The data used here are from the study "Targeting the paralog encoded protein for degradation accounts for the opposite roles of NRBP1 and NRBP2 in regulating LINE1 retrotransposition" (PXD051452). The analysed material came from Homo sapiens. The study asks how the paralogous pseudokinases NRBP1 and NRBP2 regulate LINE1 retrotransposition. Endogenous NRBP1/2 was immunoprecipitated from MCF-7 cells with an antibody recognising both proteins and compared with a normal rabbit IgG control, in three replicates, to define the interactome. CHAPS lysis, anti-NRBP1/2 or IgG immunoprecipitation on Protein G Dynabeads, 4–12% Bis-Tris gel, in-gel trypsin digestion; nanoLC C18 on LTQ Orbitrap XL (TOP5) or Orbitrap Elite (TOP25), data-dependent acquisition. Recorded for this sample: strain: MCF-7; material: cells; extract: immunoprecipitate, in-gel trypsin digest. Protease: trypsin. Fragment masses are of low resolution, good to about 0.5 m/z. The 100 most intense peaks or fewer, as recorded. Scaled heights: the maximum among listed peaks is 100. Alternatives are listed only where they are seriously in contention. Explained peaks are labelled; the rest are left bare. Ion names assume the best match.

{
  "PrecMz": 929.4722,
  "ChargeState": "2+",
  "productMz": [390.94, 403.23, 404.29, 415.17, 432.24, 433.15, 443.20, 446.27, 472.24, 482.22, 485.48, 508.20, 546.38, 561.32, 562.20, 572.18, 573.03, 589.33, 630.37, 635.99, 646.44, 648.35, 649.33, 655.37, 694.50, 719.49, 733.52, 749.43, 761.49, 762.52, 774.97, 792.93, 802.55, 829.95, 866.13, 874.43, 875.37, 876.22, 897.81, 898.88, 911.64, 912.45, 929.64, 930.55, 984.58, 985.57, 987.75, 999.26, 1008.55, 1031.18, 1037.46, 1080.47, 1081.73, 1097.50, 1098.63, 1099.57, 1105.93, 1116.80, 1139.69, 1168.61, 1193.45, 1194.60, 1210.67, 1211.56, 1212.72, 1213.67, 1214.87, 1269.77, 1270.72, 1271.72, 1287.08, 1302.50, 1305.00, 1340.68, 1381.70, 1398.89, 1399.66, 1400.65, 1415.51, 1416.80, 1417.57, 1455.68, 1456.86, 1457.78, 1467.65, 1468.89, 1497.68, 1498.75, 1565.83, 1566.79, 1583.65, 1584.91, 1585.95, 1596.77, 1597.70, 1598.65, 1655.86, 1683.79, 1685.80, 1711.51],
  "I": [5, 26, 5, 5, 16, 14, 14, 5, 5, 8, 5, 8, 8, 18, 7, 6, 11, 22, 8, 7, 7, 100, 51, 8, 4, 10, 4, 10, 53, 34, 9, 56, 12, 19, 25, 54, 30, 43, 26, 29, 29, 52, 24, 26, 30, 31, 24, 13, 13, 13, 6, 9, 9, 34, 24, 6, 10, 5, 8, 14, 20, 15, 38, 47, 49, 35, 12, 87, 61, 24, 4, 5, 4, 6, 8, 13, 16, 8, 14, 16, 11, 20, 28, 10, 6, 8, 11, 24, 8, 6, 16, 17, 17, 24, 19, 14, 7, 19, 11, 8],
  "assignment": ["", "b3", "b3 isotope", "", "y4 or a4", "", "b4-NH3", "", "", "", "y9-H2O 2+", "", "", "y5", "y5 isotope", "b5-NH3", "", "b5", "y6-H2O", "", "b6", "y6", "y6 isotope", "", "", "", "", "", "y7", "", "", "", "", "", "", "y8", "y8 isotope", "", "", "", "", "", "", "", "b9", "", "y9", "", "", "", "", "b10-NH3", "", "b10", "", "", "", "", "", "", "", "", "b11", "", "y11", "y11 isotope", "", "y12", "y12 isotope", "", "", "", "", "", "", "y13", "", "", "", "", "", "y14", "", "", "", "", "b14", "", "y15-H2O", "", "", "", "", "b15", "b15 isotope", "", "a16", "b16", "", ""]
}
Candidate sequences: {"[Acetyl]-TMQGEGPQLLLSEAVSR": "85%"}
Calculated monoisotopic mass: 1856.9302 Da
Error: -0.2 ppm
Bonds covered: 12 of 16
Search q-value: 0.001
Source protein: Large proline-rich protein BAG6 (BAG6, P46379)
Protein positions: 1053-1069
Species: Homo sapiens
Precursor neutral mass: 1856.930 Da
Order not shown by the fragments: T1-Q3, P7-Q8, E13-A14